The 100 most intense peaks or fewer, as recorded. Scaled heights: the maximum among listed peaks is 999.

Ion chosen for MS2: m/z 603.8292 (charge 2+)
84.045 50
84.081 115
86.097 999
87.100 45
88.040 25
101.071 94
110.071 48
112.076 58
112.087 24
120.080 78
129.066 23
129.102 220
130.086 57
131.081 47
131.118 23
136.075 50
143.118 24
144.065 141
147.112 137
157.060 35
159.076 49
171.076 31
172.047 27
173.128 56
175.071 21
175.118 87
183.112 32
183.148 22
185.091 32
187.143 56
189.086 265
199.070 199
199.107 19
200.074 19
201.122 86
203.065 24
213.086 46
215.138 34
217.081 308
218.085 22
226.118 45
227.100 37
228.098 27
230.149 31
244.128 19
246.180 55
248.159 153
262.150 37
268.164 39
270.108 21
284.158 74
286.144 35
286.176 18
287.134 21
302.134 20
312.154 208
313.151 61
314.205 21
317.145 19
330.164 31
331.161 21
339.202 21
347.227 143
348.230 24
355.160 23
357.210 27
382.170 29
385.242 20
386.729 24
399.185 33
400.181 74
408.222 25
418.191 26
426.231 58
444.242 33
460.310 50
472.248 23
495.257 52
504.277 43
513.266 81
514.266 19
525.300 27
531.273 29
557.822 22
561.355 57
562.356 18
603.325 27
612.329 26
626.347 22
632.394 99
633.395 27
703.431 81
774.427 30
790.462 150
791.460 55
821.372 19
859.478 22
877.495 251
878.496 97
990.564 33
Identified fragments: y1 +K = 147.11, y2 +T = 248.16, y3 +V = 347.23, y4 +I = 460.31, y5 +T = 561.36, y6 +A = 632.39, y7 +A = 703.43, y8 +S = 790.46, y9 +S = 877.50, b2 +DT = 217.08, b3 +L = 330.16, y1-18 = 129.10, y1-17 = 130.09, y2-18 = 230.15, y8-18^2+ = 386.73, y9-18 = 859.48, b2-18 = 199.07, b3-18 = 312.15, b4-18 = 399.19, a1 = 88.04, a2 = 189.09, int(SA-28) = 131.08, int(SS-18) = 157.06, int(SA) = 159.08, int(LS-28) = 173.13, int(SS) = 175.07, int(LS-18) = 183.11, int(TL-28) = 187.14, int(LS) = 201.12, int(TL) = 215.14, int(AAT-18) = 226.12, int(AAT) = 244.13, int(ATI-18) = 268.16, int(ATI) = 286.18, int(TIV) = 314.21, int(SSAA) = 317.15, int(SAAT) = 331.16, int(AATI) = 357.21, int(ATIV) = 385.24, immonium K-17 = 84.08, immonium L/I = 86.10, immonium L/I isotope = 87.10, b2-18 isotope = 200.07, b2 isotope = 218.09, y3 isotope = 348.23, y5 isotope = 562.36, y6 isotope = 633.40, y8 isotope = 791.46, y9 isotope = 878.50
Suggested sequence: DTLSSAATIVTK
Chance of being right: 0.99
PTMs: none; Chemical formula: C51H91N13O20; Calculated monoisotopic mass: 1205.6503 Da; Error: -5.4 ppm; Explained intensity: 69%; From protein: PhoH-like protein (ybeZ, A0A0K2GJL4); Species: Nitrospira moscoviensis; Precursor neutral mass: 1205.644 Da

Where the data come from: Sample organism: Nitrospira moscoviensis. Conditions of this sample: run type: fraction series; strain: M-1; genome: NZ_CP011801.1; material: cells; medium: NOB mineral salts medium with nitrite; setting: membrane bioreactor, steady state; extract: soluble protein fraction, high pH reversed-phase fractionated; fraction: high pH fraction 3. Protease: trypsin. Measurements were performed with Q Exactive as the instrument.